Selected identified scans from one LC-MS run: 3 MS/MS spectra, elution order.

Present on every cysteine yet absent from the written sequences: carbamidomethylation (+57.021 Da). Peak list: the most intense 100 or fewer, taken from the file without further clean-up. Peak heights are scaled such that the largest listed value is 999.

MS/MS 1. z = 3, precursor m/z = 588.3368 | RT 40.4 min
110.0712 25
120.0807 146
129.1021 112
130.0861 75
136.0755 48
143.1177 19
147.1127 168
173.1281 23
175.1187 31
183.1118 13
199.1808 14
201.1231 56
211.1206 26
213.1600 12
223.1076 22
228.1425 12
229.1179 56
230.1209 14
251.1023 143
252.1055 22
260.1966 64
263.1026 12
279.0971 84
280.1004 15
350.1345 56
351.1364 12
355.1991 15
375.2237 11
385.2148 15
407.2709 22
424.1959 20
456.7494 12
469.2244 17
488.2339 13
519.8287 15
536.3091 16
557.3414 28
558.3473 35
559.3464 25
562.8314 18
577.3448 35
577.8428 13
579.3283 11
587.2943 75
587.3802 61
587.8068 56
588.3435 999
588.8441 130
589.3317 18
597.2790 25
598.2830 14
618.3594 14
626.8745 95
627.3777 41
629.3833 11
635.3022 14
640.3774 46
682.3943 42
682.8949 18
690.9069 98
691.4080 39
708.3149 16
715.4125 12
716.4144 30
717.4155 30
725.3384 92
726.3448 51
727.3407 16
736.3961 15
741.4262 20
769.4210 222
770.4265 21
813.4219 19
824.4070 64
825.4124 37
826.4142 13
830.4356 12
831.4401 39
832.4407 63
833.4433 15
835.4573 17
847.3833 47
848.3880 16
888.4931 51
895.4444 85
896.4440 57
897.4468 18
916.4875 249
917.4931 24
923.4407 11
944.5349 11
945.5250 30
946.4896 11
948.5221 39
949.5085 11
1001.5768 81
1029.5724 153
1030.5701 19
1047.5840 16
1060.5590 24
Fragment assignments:
147.11  y1
519.83  y8 2+
577.34  y9 2+
626.87  y10 2+
690.91  y11 2+
725.34  b7
129.10  y1-H2O
130.09  y1-NH3
618.36  y10-NH3 2+
682.39  y11-NH3 2+
708.31  b7-NH3
577.84  y9 2+ M+1
627.38  y10 2+ M+1
682.89  y11-NH3 2+ M+1
691.41  y11 2+ M+1
726.34  b7 M+1
Peptide call: [Gln->pyro-Glu]-QASLQVDRLPQQIRK
Reliability: 0.90
Monoisotopic mass: 1761.9850 Da

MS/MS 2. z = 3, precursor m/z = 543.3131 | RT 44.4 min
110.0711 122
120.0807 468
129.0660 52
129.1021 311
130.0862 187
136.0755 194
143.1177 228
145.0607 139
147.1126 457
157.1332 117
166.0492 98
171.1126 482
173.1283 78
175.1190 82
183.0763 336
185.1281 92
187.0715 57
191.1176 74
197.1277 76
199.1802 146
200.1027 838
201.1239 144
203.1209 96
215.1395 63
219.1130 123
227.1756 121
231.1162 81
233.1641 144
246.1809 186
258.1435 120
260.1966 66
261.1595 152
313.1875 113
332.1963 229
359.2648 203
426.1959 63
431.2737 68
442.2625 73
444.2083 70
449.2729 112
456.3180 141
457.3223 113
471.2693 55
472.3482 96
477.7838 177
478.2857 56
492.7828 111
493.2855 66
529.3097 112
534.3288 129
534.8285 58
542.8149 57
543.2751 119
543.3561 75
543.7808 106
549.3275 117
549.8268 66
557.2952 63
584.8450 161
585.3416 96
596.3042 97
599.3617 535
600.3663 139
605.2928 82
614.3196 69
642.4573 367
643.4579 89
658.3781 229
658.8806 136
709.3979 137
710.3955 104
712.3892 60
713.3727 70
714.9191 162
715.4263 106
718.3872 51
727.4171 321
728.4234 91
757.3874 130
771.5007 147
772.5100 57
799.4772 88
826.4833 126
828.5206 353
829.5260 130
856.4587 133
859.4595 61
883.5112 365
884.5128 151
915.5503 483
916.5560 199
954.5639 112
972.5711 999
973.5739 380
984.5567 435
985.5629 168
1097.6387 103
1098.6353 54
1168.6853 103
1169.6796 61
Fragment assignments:
147.11  y1
431.27  y3
599.36  y5
727.42  y6
826.48  y7
883.51  y8
442.26  y8 2+
984.56  y9
492.78  y9 2+
1097.64  y10
549.33  y10 2+
1168.69  y11
584.85  y11 2+
658.38  y12 2+
714.92  y13 2+
200.10  b2
313.19  b3
129.10  y1-H2O
130.09  y1-NH3
258.14  y2-NH3
183.08  b2-NH3
332.20  internal-LFA
120.08  imm. F
493.29  y9 2+ M+1
549.83  y10 2+ M+1
585.34  y11 2+ M+1
600.37  y5 M+1
658.88  y12 2+ M+1
715.43  y13 2+ M+1
728.42  y6 M+1
884.51  y8 M+1
985.56  y9 M+1
1098.64  y10 M+1
1169.68  y11 M+1
Peptide call: AQLFALTGVQPARQK
Reliability: 0.99
Monoisotopic mass: 1626.9206 Da

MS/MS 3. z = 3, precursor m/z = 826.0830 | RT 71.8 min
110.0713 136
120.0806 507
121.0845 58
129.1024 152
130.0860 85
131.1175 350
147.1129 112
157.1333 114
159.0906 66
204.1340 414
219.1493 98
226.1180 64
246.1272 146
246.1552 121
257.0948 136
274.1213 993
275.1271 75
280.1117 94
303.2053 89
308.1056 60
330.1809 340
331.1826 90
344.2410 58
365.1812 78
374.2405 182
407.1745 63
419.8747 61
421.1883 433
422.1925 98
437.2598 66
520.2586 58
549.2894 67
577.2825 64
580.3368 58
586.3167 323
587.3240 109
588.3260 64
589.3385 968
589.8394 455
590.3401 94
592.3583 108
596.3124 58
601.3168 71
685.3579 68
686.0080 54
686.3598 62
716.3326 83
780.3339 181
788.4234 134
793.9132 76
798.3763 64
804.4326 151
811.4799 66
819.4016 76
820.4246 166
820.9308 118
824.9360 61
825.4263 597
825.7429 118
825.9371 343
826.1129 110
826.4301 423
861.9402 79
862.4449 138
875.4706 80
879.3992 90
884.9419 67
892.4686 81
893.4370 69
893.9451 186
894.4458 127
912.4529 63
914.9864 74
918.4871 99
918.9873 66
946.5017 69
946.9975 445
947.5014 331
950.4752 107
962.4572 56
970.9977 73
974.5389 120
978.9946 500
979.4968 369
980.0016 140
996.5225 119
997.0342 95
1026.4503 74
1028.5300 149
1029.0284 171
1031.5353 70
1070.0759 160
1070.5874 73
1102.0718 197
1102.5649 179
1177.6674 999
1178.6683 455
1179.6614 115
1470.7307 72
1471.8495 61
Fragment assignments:
147.11  y1
204.13  y2
303.21  y3
374.24  y4
586.32  y6
1177.67  y12
589.34  y12 2+
820.42  y16 2+
893.95  y17 2+
950.48  y18 2+
978.99  y19 2+
1028.53  y20 2+
1102.07  y21 2+
274.12  b2
421.19  b3
520.26  b4
577.28  b5
129.10  y1-H2O
130.09  y1-NH3
580.34  y12-H2O 2+
788.42  y16-CH4SO 2+
861.94  y17-CH4SO 2+
884.94  y17-H2O 2+
918.49  y18-CH4SO 2+
947.00  y19-CH4SO 2+
246.13  a2
280.11  internal-CF-CO
308.11  internal-CF
407.17  internal-CFV
592.36  internal-PPRAAV
120.08  imm. F
121.08  imm. F M+1
275.13  b2 M+1
422.19  b3 M+1
587.32  y6 M+1
588.33  y6 M+2
589.84  y12 2+ M+1
590.34  y12 2+ M+2
820.93  y16 2+ M+1
862.44  y17-CH4SO 2+ M+1
894.45  y17 2+ M+1
918.99  y18-CH4SO 2+ M+1
947.50  y19-CH4SO 2+ M+1
979.50  y19 2+ M+1
980.00  y19 2+ M+2
1029.03  y20 2+ M+1
1102.56  y21 2+ M+1
1178.67  y12 M+1
1179.66  y12 M+2
Peptide call: LCFVGLM[Oxidation]SM[Oxidation]IDPPRAAVPDAVGK
Reliability: 0.99
Monoisotopic mass: 2475.2324 Da

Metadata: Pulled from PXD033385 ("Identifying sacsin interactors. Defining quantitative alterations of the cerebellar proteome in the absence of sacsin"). Species in the dataset: Homo sapiens and Mus musculus. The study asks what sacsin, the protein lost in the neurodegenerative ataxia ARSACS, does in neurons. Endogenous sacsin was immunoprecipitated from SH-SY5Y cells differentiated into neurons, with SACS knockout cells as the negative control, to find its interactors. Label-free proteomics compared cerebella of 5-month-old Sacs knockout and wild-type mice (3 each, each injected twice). Recorded for this sample: strain: C57BL/6; material: cerebellum; genotype: Sacs knockout; extract: whole tissue lysate (8 M urea); method: Orbitrap Exploris 480. The peptides result from digestion with trypsin. Fragmentation method: HCD.